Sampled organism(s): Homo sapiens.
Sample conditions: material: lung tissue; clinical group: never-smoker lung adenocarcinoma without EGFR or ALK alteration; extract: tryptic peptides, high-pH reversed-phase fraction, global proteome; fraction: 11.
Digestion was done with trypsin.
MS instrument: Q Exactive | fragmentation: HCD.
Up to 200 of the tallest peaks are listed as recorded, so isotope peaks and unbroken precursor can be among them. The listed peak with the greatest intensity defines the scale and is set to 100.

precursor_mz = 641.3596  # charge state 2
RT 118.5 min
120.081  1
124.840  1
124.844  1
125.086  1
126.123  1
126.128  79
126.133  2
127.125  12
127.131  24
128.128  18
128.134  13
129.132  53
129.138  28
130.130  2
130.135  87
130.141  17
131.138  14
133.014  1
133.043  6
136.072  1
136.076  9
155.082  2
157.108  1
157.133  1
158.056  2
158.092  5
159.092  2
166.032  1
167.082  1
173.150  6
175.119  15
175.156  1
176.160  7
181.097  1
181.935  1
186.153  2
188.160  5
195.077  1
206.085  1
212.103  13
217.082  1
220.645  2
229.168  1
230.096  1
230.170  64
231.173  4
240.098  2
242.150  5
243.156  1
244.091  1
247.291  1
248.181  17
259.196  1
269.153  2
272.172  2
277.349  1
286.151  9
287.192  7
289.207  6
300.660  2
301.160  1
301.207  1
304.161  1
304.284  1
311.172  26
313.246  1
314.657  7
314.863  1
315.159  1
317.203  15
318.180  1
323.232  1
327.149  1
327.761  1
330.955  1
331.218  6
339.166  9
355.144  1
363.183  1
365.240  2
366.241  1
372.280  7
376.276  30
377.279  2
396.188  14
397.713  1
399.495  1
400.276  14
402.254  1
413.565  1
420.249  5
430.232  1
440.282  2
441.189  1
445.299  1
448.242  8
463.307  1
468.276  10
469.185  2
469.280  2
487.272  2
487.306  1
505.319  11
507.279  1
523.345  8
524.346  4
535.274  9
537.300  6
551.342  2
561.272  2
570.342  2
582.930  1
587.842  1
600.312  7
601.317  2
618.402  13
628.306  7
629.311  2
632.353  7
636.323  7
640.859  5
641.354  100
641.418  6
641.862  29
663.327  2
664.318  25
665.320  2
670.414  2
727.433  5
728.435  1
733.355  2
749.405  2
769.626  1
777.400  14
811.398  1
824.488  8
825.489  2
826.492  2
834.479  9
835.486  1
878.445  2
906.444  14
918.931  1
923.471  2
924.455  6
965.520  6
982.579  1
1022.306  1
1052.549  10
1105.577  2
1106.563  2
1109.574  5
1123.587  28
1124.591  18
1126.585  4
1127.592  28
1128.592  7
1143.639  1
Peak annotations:
y1 +K[+229.1629] 376.276
y2 +E 505.319
y3 +L 618.402
y5 +SE 834.479
y6 +M 965.520
b1 +[+229.1629]-S 317.203
b2 +M 448.242
b3 +S 535.274
b4 +E 664.318
b5 +L 777.400
b6 +E 906.444
y2-18 487.306
b2-18 430.232
a1 289.207
a2 420.249
a3 507.279
a4 636.323
a5 749.405
a6 878.445
precursor-18(2+) 632.353
whole tag 230.170
tag reporter 126.123
tag reporter 126.128
tag reporter 126.133
tag reporter 127.125
tag reporter 127.131
tag reporter 128.128
tag reporter 128.134
tag reporter 129.132
tag reporter 129.138
tag reporter 130.130
tag reporter 130.135
tag reporter 130.141
tag reporter 131.138
whole tag M+1 231.173
y1 M+1 377.279
b4 M+1 665.320
y5 M+1 835.486
Best hit: [+229.1629]-SMSELEK[+229.1629] (confidence 98%)
Mods: a TMT 6/10/11-plex tag on the N-terminus and a TMT 6/10/11-plex tag on K7; Elemental formula: C49[13C]8H98N10[15N]2O18S; Theoretical neutral mass: 1280.7052 Da; Precursor mass error: -0.4 ppm; Backbone bonds with an ion: 6 of 6; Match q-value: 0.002; Protein: N(G),N(G)-dimethylarginine dimethylaminohydrolase 1 (DDAH1, O94760); Taxon: Homo sapiens; Observed mass: 1280.705 Da; Termini: one end was not made by the enzyme